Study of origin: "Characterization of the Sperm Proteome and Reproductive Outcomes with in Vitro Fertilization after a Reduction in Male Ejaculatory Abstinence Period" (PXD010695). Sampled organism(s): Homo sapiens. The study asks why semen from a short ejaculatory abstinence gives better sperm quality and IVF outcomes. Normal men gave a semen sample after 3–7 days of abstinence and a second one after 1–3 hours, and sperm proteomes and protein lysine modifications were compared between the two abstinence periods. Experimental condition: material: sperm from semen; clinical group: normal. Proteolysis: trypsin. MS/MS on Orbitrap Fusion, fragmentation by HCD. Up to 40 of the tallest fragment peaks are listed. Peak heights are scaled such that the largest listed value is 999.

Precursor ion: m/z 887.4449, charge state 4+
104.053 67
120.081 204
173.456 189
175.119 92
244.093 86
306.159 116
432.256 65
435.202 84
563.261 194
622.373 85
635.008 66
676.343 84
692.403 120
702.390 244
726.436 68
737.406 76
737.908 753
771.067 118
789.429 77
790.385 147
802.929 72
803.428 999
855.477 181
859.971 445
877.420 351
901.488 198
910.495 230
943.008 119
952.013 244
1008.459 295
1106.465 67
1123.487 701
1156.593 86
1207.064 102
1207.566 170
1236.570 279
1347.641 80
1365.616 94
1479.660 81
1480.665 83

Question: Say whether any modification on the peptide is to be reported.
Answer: Yes, namely a TMT 6/10/11-plex tag on the N-terminus, a TMT 6/10/11-plex tag on K2 and carbamidomethylation on C8.

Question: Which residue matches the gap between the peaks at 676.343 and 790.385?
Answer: For a gap of 114.042, the match is asparagine (N), with residue mass 114.043.

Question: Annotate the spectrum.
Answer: 175.12 = y1 +R, 306.16 = y2 +M, 435.20 = y3 +E, 563.26 = y4 +Q, 676.34 = y5 +I, 790.39 = y6 +N, 877.42 = y7 +S, 1008.46 = y8 +M, 1123.49 = y9 +D, 1236.57 = y10 +I, 1365.62 = y11 +E, 1479.66 = y12 +N, 622.37 = b7^2, 702.39 = b8^2 +C[Carbamidomethyl], 737.91 = b9^2 +A, 803.43 = b10^2 +M, 859.97 = b11^2 +L, 910.50 = b12^2 +T, 1106.47 = y9-17, 901.49 = b12-18^2, 952.01 = b13-18^2, 244.09 = internal-NE, 104.05 = immonium M, 120.08 = immonium F, 1480.67 = y12 isotope

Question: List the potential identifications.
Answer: [TMT6plex]-LK[TMT6plex]EAQNTC[Carbamidomethyl]AMLTTFNEIDMSNIQEMR
ID confidence: high, 99%

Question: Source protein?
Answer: Dihydrolipoyllysine-residue succinyltransferase component of 2-oxoglutarate dehydrogenase complex, mitochondrial (DLST, P36957), residues 238 to 263.

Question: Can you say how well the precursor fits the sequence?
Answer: Using the theoretical m/z of 887.4421, one obtains an error of +3.2 ppm.

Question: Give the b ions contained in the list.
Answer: b7, b8, b9, b10, b11 and b12.

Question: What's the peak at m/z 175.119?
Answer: The ion y1 gives the peak at m/z 175.119; it corresponds to the last residue (R), charge 1+.